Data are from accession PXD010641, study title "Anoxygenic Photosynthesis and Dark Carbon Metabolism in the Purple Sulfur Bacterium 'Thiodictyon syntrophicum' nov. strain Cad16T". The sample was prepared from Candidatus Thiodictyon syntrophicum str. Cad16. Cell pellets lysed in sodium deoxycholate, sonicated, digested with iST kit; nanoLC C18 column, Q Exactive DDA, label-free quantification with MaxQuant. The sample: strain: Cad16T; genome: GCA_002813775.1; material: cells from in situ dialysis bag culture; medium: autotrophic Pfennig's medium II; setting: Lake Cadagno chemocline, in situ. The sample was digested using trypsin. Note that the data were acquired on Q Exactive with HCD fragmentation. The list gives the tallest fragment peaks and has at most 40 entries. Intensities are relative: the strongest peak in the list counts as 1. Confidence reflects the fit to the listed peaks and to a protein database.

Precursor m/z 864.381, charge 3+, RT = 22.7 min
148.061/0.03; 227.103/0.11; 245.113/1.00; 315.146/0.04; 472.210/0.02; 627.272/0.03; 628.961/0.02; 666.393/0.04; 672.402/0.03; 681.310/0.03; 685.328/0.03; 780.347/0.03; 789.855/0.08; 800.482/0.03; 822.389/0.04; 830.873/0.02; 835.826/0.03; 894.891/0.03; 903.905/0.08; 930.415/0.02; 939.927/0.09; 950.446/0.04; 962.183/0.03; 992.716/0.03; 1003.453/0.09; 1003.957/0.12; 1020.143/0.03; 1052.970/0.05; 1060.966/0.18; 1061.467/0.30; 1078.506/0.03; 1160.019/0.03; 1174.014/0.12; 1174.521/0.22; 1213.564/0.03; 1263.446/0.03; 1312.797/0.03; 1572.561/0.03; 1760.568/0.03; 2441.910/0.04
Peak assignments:
  148.06 y(1) +E
  245.11 y(2) +P
  685.33 b(6)
  822.39 b(7) +H
  950.45 b(9) +GA
  1078.51 b(11) +GA
  681.31 b(14)^2+ +GPE
  903.91 b(18)^2+
  1003.45 b(20)^2+ +AQ
  1060.97 b(21)^2+ +D
  1174.01 b(23)^2+ +PE
  227.10 y(2)-18
  780.35 b(16)-18^2+
  830.87 b(17)-18^2+
  894.89 b(18)-18^2+
  930.42 b(19)-18^2+
  1003.96 b(20)^2+ isotope
  1061.47 b(21)^2+ isotope
  1174.52 b(23)^2+ isotope
Putative peptide: REQAEAHGAGAGPETDTQAQDPEPE (confidence 0.90)
Modifications: none | Elemental formula: C104H159N33O45 | Monoisotopic mass: 2590.1168 Da | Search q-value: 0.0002 | Protein match: Translational regulator CsrA (csrA, A0A2K8UFJ8) | Position in protein: 53-77 | Measured neutral mass: 2590.121 Da | Order not shown by the fragments: R1-A6, G8-A9, G10-A11, G12-E14, T15-Q18, A19-Q20, P22-E23